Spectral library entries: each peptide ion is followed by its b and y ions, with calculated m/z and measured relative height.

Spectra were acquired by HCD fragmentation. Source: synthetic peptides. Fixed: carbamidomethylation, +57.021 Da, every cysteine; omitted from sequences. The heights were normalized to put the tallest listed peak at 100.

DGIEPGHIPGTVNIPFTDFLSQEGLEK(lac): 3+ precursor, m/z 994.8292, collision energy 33
110.071 25 y1^2+
173.056 26 b2
286.140 64 b3
587.299 23 b12^2+
706.315 37 b7
819.400 100 b8
862.415 72 y7
873.446 42 b17^2+
973.474 31 b10
975.499 44 y8
1237.595 48 y10
1287.633 79 b13
1338.642 59 y11
1400.717 46 b14
1582.764 81 y13

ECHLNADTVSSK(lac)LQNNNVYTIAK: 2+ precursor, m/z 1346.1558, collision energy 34
147.113 33 y1
218.150 87 y2
331.234 60 y3
432.282 100 y4
595.345 90 y5
1036.542 65 y9

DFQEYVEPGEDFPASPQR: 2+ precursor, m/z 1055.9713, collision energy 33
175.119 4 y1
263.103 7 b2
391.161 14 b3
400.230 13 y3
487.262 5 y4
520.204 22 b4
558.299 1 y5
600.786 1 y11^2+
655.352 20 y6
683.267 7 b5
782.336 3 b6
802.421 36 y7
911.378 2 b7
917.448 7 y8
1046.490 1 y9
1103.512 5 y10
1200.564 100 y11
1329.607 30 y12
1428.675 19 y13
1591.739 8 y14
1720.781 3 y15

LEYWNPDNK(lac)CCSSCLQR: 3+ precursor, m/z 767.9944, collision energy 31
175.119 100 y1
243.134 83 b2
288.650 3 y4^2+
303.178 50 y2
406.197 41 b3
416.262 16 y3
592.277 15 b4
616.783 2 b9^2+
706.320 49 b5
750.356 10 y6
798.832 6 y12^2+
803.372 1 b6
918.399 4 b7
1000.403 2 b15^2+
1032.442 4 b8

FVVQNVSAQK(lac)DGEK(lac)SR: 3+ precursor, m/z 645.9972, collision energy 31
175.119 51 y1
231.637 6 y3^2+
247.144 52 b2
262.151 21 y2
296.158 3 y4^2+
324.669 2 y5^2+
346.213 6 b3
462.267 26 y3
474.271 7 b4
588.314 17 b5
648.331 81 y5
687.382 16 b6
763.358 100 y6
774.414 8 b7
845.452 1 b8
963.474 53 y7
973.510 10 b9
1091.533 8 y8
1162.570 4 y9
1249.602 1 y10
1348.670 1 y11

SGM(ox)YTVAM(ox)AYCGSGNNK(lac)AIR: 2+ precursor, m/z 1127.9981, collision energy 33
175.119 47 y1
288.203 16 y2
292.096 74 b3
359.240 34 y3
455.159 10 b4
556.207 22 b5
559.356 12 y4
655.276 9 b6
673.399 11 y5
726.313 10 b7
787.442 9 y6
844.464 43 y7
931.496 22 y8
988.517 100 y9

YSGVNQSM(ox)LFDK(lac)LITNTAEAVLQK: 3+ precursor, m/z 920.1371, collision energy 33
147.113 19 y1
251.103 8 b2
275.171 21 y2
308.124 8 b3
388.255 59 y3
407.193 11 b4
487.324 26 y4
521.235 7 b5
558.361 28 y5
649.294 13 b6
687.404 25 y6
729.832 5 b12^2+
736.326 4 b7
758.441 36 y7
859.488 31 y8
883.361 10 b8
893.440 4 b15^2+
973.531 46 y9
996.445 17 b9
1074.579 100 y10
1143.514 14 b10
1187.663 45 y11
1258.541 37 b11
1300.747 15 y12
1458.657 12 b12
1571.741 7 b13

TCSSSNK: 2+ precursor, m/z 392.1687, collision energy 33
147.113 46 y1
262.086 20 b2
341.645 100 y6^2+
523.182 62 b5

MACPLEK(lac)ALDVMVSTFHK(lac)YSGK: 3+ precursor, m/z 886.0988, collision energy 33
147.113 43 y1
204.134 48 y2
291.166 84 y3
454.230 37 y4
654.346 55 y5
716.338 12 b12^2+
765.872 25 b13^2+
791.405 52 y6
938.473 29 y7
1039.521 51 y8
1126.553 100 y9
1225.621 60 y10
1431.668 48 b12

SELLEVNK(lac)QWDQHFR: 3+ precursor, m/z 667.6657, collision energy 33
175.119 32 y1
217.082 100 b2
322.187 22 y2
330.166 37 b3
443.250 4 b4
444.709 3 y6^2+
459.246 15 y3
557.293 2 b9^2+
587.305 33 y4
608.797 12 y8^2+
665.818 17 y9^2+
702.332 31 y5
715.352 17 y10^2+
771.875 5 b12^2+
779.873 22 y11^2+
836.416 16 y12^2+
888.411 58 y6
892.958 4 y13^2+
957.479 4 y14^2+
1016.470 46 y7
1216.586 17 y8
1330.629 20 y9
1429.697 10 y10
1558.740 3 y11